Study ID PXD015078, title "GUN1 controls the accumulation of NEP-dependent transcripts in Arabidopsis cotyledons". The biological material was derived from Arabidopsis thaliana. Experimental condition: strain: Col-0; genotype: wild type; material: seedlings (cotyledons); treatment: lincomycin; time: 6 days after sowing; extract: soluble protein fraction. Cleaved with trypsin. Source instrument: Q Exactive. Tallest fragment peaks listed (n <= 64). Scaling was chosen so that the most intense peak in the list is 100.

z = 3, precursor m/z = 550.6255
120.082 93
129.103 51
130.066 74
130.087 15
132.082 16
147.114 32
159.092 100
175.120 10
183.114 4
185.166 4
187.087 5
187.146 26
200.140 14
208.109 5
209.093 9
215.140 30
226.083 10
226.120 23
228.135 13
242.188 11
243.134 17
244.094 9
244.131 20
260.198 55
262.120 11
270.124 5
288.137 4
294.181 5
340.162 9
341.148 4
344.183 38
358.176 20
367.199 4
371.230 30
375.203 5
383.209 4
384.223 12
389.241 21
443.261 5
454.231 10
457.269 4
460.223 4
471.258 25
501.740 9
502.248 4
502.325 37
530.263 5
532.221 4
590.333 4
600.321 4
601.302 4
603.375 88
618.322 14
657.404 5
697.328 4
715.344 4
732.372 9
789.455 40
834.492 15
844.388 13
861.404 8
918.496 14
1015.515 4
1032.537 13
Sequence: DKNLFNEWTLELK
How sure: 99%
Modifications: none
Chemical formula: C76H116N18O23
Precursor error: +5.2 ppm
Explained intensity: 83%
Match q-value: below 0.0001
Observed mass: 1648.855 Da
Fragment ions: imm. W 159.09 | imm. F 120.08 | y5 603.38 | y2 260.20 | y1-H2O 129.10 | y6 789.46 | TLE internal 344.18 | y4 502.33 | y1 147.11 | TL internal 215.14 | y3-H2O 371.23 | TL-CO internal 187.15 | b4 471.26 | b2-H2O 226.12 | y3 389.24 | b3 358.18 | b2 244.13 | LE internal 243.13 | y1-NH3 130.09 | y7 918.50 | b5 618.32 | NL-CO internal 200.14 | y8 1032.54 | NL internal 228.14 | b7-NH3 844.39 | y2-H2O 242.19 | FN internal 262.12 | b4-NH3 454.23 | NE-H2O internal 226.08 | b3-H2O 340.16 | b6 732.37 | NE internal 244.09 | b7 861.40 | a4 443.26 | EWTL internal 530.26 | NLF internal 375.20 | WT-H2O internal 270.12 | y8-NH3 1015.52 | TLEL internal 457.27 | WT internal 288.14 | b5-NH3 601.30 | b6-NH3 715.34 | b5-H2O 600.32 | b3-NH3 341.15 | a5 590.33